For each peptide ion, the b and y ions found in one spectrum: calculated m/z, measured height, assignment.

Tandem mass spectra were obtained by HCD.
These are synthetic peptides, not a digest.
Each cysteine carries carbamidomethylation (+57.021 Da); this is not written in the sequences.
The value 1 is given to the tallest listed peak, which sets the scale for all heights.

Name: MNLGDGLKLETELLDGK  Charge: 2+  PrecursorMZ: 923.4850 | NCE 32
```text
147.113[0.16] y_1
204.134[1.00] y_2
246.091[0.81] b_2
319.161[0.74] y_3
359.175[0.12] b_3
416.196[0.04] b_4
432.245[0.37] y_4
531.223[0.14] b_5
545.329[0.22] y_5
573.324[0.05] y_10(2+)
586.803[0.01] b_11(2+)
588.245[0.05] b_6
651.324[0.08] b_12(2+)
658.377[0.13] y_12(2+)
674.372[0.10] y_6
701.329[0.11] b_7
707.866[0.03] b_13(2+)
715.891[0.06] y_13(2+)
744.401[0.19] y_14(2+)
775.420[0.19] y_7
800.943[0.40] y_15(2+)
821.921[0.02] b_15(2+)
829.424[0.05] b_8
857.965[0.18] y_16(2+)
904.462[0.24] y_8
942.508[0.24] b_9
1017.546[0.38] y_9
1071.550[0.14] b_10
1145.641[0.30] y_10
1172.598[0.07] b_11
1258.725[0.05] y_11
1301.641[0.16] b_12
1315.747[0.21] y_12
1414.725[0.13] b_13
1430.774[0.08] y_13
1487.795[0.22] y_14
1527.809[0.07] b_14
1600.879[0.06] y_15
1642.836[0.18] b_15
1699.857[0.03] b_16
```

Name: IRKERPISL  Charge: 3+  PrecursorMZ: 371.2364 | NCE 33
```text
132.102[1.00] y_1
219.134[0.47] y_2
264.169[0.05] b_4(2+)
270.192[0.18] b_2
342.219[0.66] b_5(2+)
390.746[0.47] b_6(2+)
398.287[0.12] b_3
429.271[0.02] y_4
447.288[0.61] b_7(2+)
490.804[0.53] b_8(2+)
499.809[0.08] y_8(2+)
527.330[0.15] b_4
585.372[0.03] y_5
683.431[0.10] b_5
714.414[0.09] y_6
780.484[0.06] b_6
```

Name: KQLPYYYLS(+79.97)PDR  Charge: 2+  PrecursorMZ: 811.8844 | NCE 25
```text
175.119[0.15] y_1
257.161[0.13] b_2
370.245[0.76] b_3
387.199[0.41] y_3
554.197[0.10] y_4
627.266[0.13] y_9(2+)
630.361[0.05] b_5
667.281[0.04] y_5
683.808[0.13] y_10(2+)
747.837[0.13] y_11(2+)
793.424[0.13] b_6
830.344[0.09] y_6
956.488[0.04] b_7
993.408[0.10] y_7
1069.572[0.09] b_8
1253.524[1.00] y_9
1366.608[0.20] y_10
```

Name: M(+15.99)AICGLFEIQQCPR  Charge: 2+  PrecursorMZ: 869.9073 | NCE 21
```text
219.080[0.38] b_2
272.172[0.44] y_2
332.164[1.00] b_3
432.202[0.50] y_3
492.194[0.25] b_4
549.216[0.19] b_5
560.261[0.38] y_4
662.300[0.50] b_6
688.320[0.81] y_5
704.329[0.19] y_11(2+)
760.871[0.31] y_12(2+)
801.404[0.50] y_6
809.368[0.25] b_7
930.446[0.56] y_7
938.411[0.31] b_8
1051.495[0.31] b_9
1077.515[0.88] y_8
1179.554[0.12] b_10
1190.599[0.12] y_9
1247.620[0.50] y_10
1307.612[0.19] b_11
1407.651[0.94] y_11
1467.643[0.12] b_12
1520.735[0.12] y_12
```

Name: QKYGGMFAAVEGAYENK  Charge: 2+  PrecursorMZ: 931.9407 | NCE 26
```text
257.161[0.40] b_2
261.156[0.80] y_2
390.198[0.40] y_3
420.224[0.80] b_3
553.262[0.40] y_4
681.320[0.80] y_6
810.363[1.00] y_7
867.911[0.40] y_16(2+)
909.431[1.00] y_8
954.450[0.20] b_9
980.468[1.00] y_9
1051.505[0.80] y_10
1053.519[0.20] b_10
1182.561[0.20] b_11
1198.574[0.80] y_11
1329.614[0.20] y_12
1386.636[0.20] y_13
1443.657[0.80] y_14
1606.721[0.80] y_15
```

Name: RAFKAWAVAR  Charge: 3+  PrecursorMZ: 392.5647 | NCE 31
```text
175.119[0.32] y_1
228.146[0.05] b_2
246.156[0.12] y_2
252.158[0.02] b_4(2+)
287.677[0.22] b_5(2+)
301.674[0.04] y_5(2+)
337.193[0.02] y_6(2+)
345.224[0.33] y_3
375.214[0.20] b_3
380.716[0.06] b_6(2+)
416.262[1.00] y_4
503.309[0.28] b_4
574.346[0.17] b_5
602.341[0.41] y_5
673.378[0.15] y_6
801.473[0.01] y_7
```

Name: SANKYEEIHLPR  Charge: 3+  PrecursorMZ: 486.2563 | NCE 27
```text
159.076[0.36] b_2
175.119[0.08] y_1
261.661[1.00] y_4(2+)
272.172[0.51] y_2
273.119[0.06] b_3
318.203[0.67] y_5(2+)
347.164[0.03] b_6(2+)
382.724[0.13] y_6(2+)
385.256[0.81] y_3
401.214[0.06] b_4
411.685[0.07] b_7(2+)
447.246[0.15] y_7(2+)
468.227[0.03] b_8(2+)
522.315[0.98] y_4
528.777[0.88] y_8(2+)
536.757[0.39] b_9(2+)
564.278[0.07] b_5
592.825[0.60] y_9(2+)
635.399[0.13] y_5
641.825[0.14] b_11(2+)
649.846[0.79] y_10(2+)
685.365[0.08] y_11(2+)
693.320[0.11] b_6
764.441[0.11] y_6
822.363[0.48] b_7
893.484[0.12] y_7
935.447[0.21] b_8
1056.547[0.15] y_8
```

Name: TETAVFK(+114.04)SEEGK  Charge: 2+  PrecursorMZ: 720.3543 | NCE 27
```text
147.113[0.10] y_1
204.134[0.13] y_2
231.098[0.41] b_2
332.145[0.20] b_3
403.182[0.23] b_4
502.251[0.15] b_5
519.267[0.09] y_8(2+)
549.251[0.31] y_5
554.785[0.08] y_9(2+)
605.309[0.48] y_10(2+)
791.389[0.38] y_6
938.458[1.00] y_7
1037.526[0.52] y_8
1108.563[0.36] y_9
1209.611[0.45] y_10
```

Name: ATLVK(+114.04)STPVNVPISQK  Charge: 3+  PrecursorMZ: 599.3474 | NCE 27
```text
147.113[0.03] y_1
173.092[0.13] b_2
275.171[0.01] y_2
286.176[0.05] b_3
286.674[0.15] y_5(2+)
336.208[0.02] y_6(2+)
362.203[0.11] y_3
385.245[0.07] b_4
456.761[0.02] b_8(2+)
475.287[0.03] y_4
491.290[0.25] y_9(2+)
506.295[0.01] b_9(2+)
541.814[0.03] y_10(2+)
563.317[0.02] b_10(2+)
572.340[1.00] y_5
612.851[0.03] b_11(2+)
627.382[0.07] b_5
671.409[0.11] y_6
706.399[0.19] y_12(2+)
714.414[0.02] b_6
755.933[0.16] y_13(2+)
785.452[0.39] y_7
812.475[0.13] y_14(2+)
815.462[0.09] b_7
884.520[0.06] y_8
912.515[0.01] b_8
981.573[0.24] y_9
1011.583[0.04] b_9
1082.620[0.04] y_10
1125.626[0.06] b_10
1169.652[0.07] y_11
1224.695[0.02] b_11
```

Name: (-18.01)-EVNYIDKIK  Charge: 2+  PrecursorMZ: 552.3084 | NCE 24
```text
147.113[0.67] y_1
211.108[0.15] b_2
260.197[0.25] y_2
325.151[1.00] b_3
388.292[0.61] y_3
390.237[0.13] y_6(2+)
447.258[0.76] y_7(2+)
488.214[0.77] b_4
496.792[0.03] y_8(2+)
503.319[0.79] y_4
601.298[0.32] b_5
616.403[0.88] y_5
716.325[0.07] b_6
779.466[0.21] y_6
893.509[0.05] y_7
957.504[0.31] b_8
```

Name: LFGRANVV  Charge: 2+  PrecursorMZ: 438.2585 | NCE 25
```text
118.086[0.23] y_1
217.155[0.08] y_2
261.160[0.20] b_2
318.181[0.01] b_3
330.185[0.09] b_6(2+)
379.719[0.17] b_7(2+)
381.716[0.04] y_7(2+)
474.282[0.03] b_4
615.357[1.00] y_6
659.362[0.33] b_6
758.431[0.41] b_7
762.426[0.55] y_7
```

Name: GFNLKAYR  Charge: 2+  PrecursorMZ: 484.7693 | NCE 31
```text
175.119[0.18] y_1
205.097[0.30] b_2
269.161[0.03] y_4(2+)
319.140[0.37] b_3
325.703[0.10] y_5(2+)
338.182[0.12] y_2
382.724[0.33] y_6(2+)
409.219[0.64] y_3
432.224[0.02] b_4
456.259[0.14] y_7(2+)
537.314[1.00] y_4
631.356[0.02] b_6
650.398[0.56] y_5
764.441[0.66] y_6
```

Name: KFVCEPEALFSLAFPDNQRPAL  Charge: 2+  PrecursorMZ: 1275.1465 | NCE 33
```text
276.171[0.09] b_2
300.192[0.04] y_3
375.239[0.27] b_3
456.293[0.08] y_4
535.270[0.14] b_4
584.352[0.06] y_5
664.312[0.55] b_5
698.394[0.60] y_6
761.365[0.03] b_6
813.421[0.05] y_7
890.408[0.10] b_7
910.474[1.00] y_8
961.445[0.13] b_8
1057.542[0.39] y_9
1074.529[0.16] b_9
1125.554[0.06] b_19(2+)
1128.580[0.40] y_10
1209.599[0.02] b_21(2+)
1221.597[0.07] b_10
1241.664[0.13] y_11
1308.629[0.03] b_11
1328.696[0.26] y_12
1421.713[0.03] b_12
1475.764[0.14] y_13
1492.750[0.02] b_13
1588.848[0.03] y_14
1659.885[0.01] y_15
```

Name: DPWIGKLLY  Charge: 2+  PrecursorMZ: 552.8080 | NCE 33
```text
182.081[0.52] y_1
213.087[0.55] b_2
295.165[0.22] y_2
349.187[0.02] b_6(2+)
399.166[1.00] b_3
405.729[0.03] b_7(2+)
408.249[0.05] y_3
446.768[0.03] y_7(2+)
462.271[0.02] b_8(2+)
495.295[0.27] y_8(2+)
512.250[0.19] b_4
536.344[0.08] y_4
569.272[0.06] b_5
593.366[0.92] y_5
697.367[0.11] b_6
706.450[0.58] y_6
810.451[0.40] b_7
892.529[0.27] y_7
923.535[0.12] b_8
989.582[0.01] y_8
```